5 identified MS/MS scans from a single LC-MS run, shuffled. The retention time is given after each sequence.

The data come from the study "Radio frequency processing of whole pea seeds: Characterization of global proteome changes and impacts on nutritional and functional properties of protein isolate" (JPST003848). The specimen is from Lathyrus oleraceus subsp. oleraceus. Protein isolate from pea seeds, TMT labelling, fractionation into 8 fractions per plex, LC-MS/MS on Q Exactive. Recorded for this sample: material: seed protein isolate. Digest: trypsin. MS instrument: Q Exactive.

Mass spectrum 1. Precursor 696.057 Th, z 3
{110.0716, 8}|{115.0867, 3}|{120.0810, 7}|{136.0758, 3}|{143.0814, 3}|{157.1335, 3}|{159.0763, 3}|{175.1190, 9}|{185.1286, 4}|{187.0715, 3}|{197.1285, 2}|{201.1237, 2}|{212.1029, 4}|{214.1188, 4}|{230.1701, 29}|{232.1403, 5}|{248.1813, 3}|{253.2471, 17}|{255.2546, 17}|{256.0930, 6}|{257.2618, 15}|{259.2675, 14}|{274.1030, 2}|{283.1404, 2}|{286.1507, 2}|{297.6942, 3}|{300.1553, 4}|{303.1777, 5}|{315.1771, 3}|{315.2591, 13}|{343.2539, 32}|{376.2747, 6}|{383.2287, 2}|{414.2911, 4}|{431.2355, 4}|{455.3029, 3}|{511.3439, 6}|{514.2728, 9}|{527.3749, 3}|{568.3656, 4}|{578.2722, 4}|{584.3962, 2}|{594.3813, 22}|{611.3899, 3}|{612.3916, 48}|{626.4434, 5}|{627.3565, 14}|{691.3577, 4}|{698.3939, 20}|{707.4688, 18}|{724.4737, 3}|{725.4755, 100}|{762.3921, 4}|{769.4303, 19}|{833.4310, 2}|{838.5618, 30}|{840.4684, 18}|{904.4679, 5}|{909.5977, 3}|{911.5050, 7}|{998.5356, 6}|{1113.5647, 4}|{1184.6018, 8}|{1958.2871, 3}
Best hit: [TMT6plex]-IPATLIADSAAAALM[Oxidation]QAGR, probability 0.99
Peak assignments:
115.0867  int AA-CO
143.0814  int AA
157.1335  int IA-CO
159.0763  int SA
175.1190  y1
185.1286  int IA
187.0715  int AD
214.1188  int AAA
230.1701  whole tag
232.1403  y2
256.0930  int ADS-H2O
274.1030  int ADS
286.1507  y3-NH3
300.1553  int IAD
303.1777  y3
315.2591  a1
343.2539  b1
383.2287  int PATL
431.2355  y4
511.3439  b3
514.2728  y5-CH4SO
578.2722  y5
584.3962  a4
594.3813  b4-H2O
612.3916  b4
627.3565  y6-CH4SO
691.3577  y6
698.3939  y7-CH4SO
707.4688  b5-H2O
725.4755  b5
762.3921  y7
769.4303  y8-CH4SO
833.4310  y8
838.5618  b6
840.4684  y9-CH4SO
904.4679  y9
909.5977  b7
911.5050  y10-CH4SO
998.5356  y11-CH4SO
1113.5647  y12-CH4SO
1184.6018  y13-CH4SO
Eluted at 83.5 min

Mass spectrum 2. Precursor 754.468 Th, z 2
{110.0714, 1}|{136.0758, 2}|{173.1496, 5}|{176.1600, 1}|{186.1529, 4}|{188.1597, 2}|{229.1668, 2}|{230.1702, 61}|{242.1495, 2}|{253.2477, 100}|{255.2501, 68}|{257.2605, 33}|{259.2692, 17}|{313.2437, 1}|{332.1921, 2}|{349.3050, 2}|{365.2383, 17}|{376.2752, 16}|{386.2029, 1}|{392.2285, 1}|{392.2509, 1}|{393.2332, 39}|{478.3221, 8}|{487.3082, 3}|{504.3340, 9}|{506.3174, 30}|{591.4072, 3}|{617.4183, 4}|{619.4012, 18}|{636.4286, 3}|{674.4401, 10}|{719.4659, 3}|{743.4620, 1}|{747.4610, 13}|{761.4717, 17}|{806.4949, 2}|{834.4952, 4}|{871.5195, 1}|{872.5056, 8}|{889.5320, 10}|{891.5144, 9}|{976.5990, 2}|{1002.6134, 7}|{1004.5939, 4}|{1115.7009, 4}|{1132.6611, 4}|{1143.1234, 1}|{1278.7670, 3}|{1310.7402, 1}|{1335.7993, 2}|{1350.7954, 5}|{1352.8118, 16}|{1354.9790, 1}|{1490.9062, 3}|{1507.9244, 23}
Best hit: [TMT6plex]-YLLQSGLQK[TMT6plex], probability 0.99
Peak assignments:
136.0758  immonium Y
230.1702  whole tag
365.2383  a1
376.2752  y1
386.2029  int LQSG
393.2332  b1
478.3221  a2
487.3082  y2-NH3
504.3340  y2
506.3174  b2
591.4072  a3
617.4183  y3
619.4012  b3
674.4401  y4
719.4659  a4
743.4620  y5-H2O
747.4610  b4
761.4717  y5
806.4949  a5
834.4952  b5
871.5195  y6-H2O
872.5056  y6-NH3
889.5320  y6
891.5144  b6
976.5990  a7
1002.6134  y7
1004.5939  b7
1115.7009  y8
1132.6611  b8
1507.9244  parent
Eluted at 55.2 min

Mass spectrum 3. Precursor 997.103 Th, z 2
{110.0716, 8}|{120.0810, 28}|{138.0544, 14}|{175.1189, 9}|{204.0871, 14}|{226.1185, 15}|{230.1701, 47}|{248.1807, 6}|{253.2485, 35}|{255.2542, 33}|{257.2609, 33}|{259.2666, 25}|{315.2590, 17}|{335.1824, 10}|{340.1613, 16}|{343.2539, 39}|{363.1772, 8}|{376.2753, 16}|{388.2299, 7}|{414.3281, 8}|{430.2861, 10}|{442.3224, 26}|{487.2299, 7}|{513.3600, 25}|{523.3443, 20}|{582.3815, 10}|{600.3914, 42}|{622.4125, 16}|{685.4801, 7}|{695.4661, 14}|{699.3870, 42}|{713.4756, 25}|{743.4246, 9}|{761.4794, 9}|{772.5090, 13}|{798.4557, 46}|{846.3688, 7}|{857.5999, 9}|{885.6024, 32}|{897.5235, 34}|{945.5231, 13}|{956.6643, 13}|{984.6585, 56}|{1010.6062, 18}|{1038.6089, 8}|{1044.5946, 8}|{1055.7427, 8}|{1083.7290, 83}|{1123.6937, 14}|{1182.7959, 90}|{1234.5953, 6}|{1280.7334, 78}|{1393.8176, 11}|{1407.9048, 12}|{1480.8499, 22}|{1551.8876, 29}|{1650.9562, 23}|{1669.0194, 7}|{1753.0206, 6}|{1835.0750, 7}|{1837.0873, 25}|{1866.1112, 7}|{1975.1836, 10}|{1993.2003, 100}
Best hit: [TMT6plex]-LVASLPNGGVLLLENVR, probability 0.99
Peak assignments:
175.1189  y1
230.1701  whole tag
315.2590  a1
343.2539  b1
388.2299  y3
414.3281  a2
442.3224  b2
513.3600  b3
582.3815  b4-H2O
600.3914  b4
685.4801  a5
695.4661  b5-H2O
713.4756  b5
1038.6089  b9
1280.7334  y12
1393.8176  y13
1480.8499  y14
1551.8876  y15
1650.9562  y16
1993.2003  parent
Eluted at 81.9 min

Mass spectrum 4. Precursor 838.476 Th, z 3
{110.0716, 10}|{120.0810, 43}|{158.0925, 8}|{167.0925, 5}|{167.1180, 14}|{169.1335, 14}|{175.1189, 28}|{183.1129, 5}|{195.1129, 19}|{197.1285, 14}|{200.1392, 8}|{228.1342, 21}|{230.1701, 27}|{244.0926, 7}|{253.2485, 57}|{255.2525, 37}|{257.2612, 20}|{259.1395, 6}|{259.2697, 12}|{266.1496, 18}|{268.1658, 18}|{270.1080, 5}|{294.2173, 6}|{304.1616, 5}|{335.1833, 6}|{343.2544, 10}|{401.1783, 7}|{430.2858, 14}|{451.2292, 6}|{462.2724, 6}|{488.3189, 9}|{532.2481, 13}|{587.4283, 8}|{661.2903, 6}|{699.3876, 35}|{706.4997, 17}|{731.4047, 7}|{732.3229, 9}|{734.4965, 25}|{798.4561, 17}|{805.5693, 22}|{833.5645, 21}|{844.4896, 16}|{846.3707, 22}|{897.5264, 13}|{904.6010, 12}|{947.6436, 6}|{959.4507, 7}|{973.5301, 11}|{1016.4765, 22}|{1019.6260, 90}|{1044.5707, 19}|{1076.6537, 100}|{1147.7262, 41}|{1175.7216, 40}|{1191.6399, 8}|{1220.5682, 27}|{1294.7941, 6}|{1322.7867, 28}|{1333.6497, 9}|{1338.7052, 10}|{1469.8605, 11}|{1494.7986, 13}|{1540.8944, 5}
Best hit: [TMT6plex]-K[TMT6plex]FVADGVFFAELNEVLTR, probability 0.99
Peak assignments:
120.0810  immonium F
158.0925  y1-NH3
175.1189  y1
200.1392  int LN-CO
228.1342  int LN
230.1701  whole tag
244.0926  int NE
259.1395  y2-NH3
294.2173  b1 2+
488.3189  y4
587.4283  b1
706.4997  a2
731.4047  y6
734.4965  b2
805.5693  a3
833.5645  b3
844.4896  y7
904.6010  b4
973.5301  y8
1019.6260  b5
1044.5707  y9
1076.6537  b6
1147.7262  a7
1175.7216  b7
1191.6399  y10
1294.7941  a8
1322.7867  b8
1338.7052  y11
1469.8605  b9
1494.7986  y13
1540.8944  b10
Eluted at 88.2 min

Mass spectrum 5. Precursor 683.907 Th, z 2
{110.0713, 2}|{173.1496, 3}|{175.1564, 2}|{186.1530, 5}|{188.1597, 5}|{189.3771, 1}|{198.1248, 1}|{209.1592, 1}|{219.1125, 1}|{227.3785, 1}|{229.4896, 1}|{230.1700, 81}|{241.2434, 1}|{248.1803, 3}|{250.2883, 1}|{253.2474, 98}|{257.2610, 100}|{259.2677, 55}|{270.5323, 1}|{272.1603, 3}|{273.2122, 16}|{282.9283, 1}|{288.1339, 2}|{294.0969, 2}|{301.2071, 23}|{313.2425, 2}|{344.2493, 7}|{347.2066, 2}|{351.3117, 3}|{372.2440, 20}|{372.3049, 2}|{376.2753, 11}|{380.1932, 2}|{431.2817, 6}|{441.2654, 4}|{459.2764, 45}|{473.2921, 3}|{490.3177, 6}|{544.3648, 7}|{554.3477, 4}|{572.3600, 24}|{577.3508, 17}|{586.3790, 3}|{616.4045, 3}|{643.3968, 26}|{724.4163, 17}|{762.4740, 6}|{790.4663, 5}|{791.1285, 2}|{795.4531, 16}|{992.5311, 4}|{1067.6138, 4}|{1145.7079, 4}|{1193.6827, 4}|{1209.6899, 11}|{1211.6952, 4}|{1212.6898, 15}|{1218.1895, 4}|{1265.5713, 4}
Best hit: [TMT6plex]-AASIAFSNK[TMT6plex], probability 0.99
Peak assignments:
230.1700  whole tag
272.1603  int ASI
273.2122  a1
301.2071  b1
344.2493  a2
372.2440  b2
376.2753  y1
431.2817  a3
441.2654  b3-H2O
459.2764  b3
473.2921  y2-NH3
490.3177  y2
544.3648  a4
554.3477  b4-H2O
572.3600  b4
577.3508  y3
643.3968  b5
724.4163  y4
762.4740  a6
790.4663  b6
795.4531  y5
Eluted at 44.9 min